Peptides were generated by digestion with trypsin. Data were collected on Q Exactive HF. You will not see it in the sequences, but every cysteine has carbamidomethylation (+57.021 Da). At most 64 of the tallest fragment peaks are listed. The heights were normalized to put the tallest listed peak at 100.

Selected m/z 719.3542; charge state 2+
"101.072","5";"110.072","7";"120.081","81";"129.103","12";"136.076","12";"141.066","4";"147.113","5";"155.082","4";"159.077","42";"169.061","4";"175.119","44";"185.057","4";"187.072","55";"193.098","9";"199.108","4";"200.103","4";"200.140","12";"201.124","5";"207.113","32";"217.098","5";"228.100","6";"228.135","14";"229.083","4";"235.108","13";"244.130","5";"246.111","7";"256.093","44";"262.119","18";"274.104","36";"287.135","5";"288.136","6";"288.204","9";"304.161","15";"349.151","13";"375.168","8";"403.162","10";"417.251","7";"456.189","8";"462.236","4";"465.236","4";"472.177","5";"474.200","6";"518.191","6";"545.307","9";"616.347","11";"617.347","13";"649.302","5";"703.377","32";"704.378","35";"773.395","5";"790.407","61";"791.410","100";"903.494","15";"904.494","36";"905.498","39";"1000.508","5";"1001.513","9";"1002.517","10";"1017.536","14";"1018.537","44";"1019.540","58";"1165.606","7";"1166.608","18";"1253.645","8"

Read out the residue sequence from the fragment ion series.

The neutral mass calculated from the precursor m/z 719.3542 and charge 2+ is 1436.694 Da.

y series (read from the C-terminus; start 19.018, water plus a proton):
y1 175.119: +156.101 = R
y2 304.161: +129.042 = E
y3 417.251: +113.090 = L/I
y4 545.307: +128.056 = Q
y5 616.347: +71.040 = A
y6 703.377: +87.030 = S
y7 790.407: +87.030 = S
y8 903.494: +113.087 = L/I
y9 1017.536: +114.042 = N
Whole peptide (MH+) minus the last y ion: 420.17 = unidentified residues

Beginning at a proton (1.007), read the b ions from the N-terminus:
b? 187.072: +186.065 = a mass that would fit W, or A + D, or E + G
b? 274.104: +87.032 = S

Joining the ladders at b 274.104 and y 1017.536: 147.07 = F

What the steps support is <gap 186.065>SFNLSSAQLER; they leave the rest open. Mass does not tell L from I, so L stands for either.

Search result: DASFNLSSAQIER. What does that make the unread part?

DA weighs 186.064, for the gap of 186.065.
The peptide's calculated mass is 1436.690 Da.

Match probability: 99%
Fragment assignments: [(101.072, "immonium Q"), (120.081, "immonium F"), (159.077, "a2"), (169.061, "b2-H2O"), (175.119, "y1"), (187.072, "b2"), (200.103, "internal-AQ"), (200.140, "internal-NL-CO"), (201.124, "internal-LS"), (207.113, "internal-SF-CO"), (217.098, "internal-SF-H2O"), (228.135, "internal-NL"), (235.108, "internal-SF"), (246.111, "a3"), (256.093, "b3-H2O"), (262.119, "internal-FN"), (274.104, "b3"), (287.135, "y2-NH3"), (304.161, "y2"), (349.151, "internal-SFN"), (403.162, "b4-H2O"), (417.251, "y3"), (462.236, "internal-SFNL"), (518.191, "b5-NH3"), (545.307, "y4"), (616.347, "y5"), (703.377, "y6"), (790.407, "y7"), (903.494, "y8"), (1000.508, "y9-NH3"), (1017.536, "y9")]